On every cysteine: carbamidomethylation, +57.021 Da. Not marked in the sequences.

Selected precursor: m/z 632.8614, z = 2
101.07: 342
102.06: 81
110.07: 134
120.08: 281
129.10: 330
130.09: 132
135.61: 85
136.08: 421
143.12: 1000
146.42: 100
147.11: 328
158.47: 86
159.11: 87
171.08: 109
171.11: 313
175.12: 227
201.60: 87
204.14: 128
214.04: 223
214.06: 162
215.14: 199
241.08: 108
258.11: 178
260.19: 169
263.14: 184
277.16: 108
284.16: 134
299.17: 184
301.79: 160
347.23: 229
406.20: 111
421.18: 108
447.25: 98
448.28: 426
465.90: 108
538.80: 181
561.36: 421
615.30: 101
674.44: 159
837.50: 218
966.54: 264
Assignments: 143.12 = a2; 448.28 = y4; 136.08 = imm. Y; 561.36 = y5; 101.07 = imm. Q; 129.10 = y1-H2O; 147.11 = y1; 171.11 = b2; 966.54 = y8; 347.23 = y3; 837.50 = y7; 215.14 = internal IT; 299.17 = b3; 538.80 = y9-H2O^2; 258.11 = internal QE; 260.19 = y2; 674.44 = y6; 130.09 = y1-NH3; 406.20 = internal EYI; 277.16 = internal YI; 102.06 = imm. E
Peptide: AVQEYIITSIK
ID confidence: firm
Other possibilities: none
Precursor error: +0.6 ppm | Share of listed intensity explained: 68% | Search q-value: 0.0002 | Measured neutral mass: 1263.708 Da

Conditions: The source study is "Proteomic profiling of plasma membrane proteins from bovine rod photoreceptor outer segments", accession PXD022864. Organisms in this study: Bos taurus and Mus musculus. The sample: material: retina serial section; section number: 2. Protease: trypsin. Fragmentation was carried out by HCD, with Q Exactive HF as the instrument.